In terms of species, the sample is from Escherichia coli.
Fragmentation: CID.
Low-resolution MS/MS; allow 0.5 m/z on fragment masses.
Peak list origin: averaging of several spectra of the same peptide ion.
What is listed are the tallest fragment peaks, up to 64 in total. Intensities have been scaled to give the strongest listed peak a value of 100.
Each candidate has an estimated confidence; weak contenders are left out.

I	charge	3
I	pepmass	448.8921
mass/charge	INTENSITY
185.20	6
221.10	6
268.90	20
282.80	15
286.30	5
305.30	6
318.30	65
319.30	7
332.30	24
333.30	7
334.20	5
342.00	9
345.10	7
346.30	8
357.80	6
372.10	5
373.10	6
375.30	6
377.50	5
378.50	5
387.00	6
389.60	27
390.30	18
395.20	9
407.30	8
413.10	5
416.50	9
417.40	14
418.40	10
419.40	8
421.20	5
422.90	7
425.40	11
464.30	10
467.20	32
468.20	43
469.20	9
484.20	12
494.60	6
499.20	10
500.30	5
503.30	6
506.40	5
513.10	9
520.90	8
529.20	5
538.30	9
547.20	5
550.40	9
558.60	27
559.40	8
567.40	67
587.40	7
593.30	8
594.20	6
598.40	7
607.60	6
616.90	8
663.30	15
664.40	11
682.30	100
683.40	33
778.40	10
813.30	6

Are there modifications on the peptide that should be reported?
Yes. Reportable: oxidation on M1.

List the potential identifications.
M[+15.9949]RYPVDVYTGK (99%)

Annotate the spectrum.
282.80	b4(2+)
305.30	y3
332.30	b5(2+)
342.00	y6(2+)
389.60	b6(2+)
467.20	b3
468.20	y4
469.20	y4+i
520.90	b8(2+)
547.20	b4-NH3
567.40	y5
663.30	b5
682.30	y6
683.40	y6+i
778.40	b6

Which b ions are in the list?
b3, b4, b5, b6 and b8.

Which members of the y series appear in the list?
y3, y4, y5 and y6.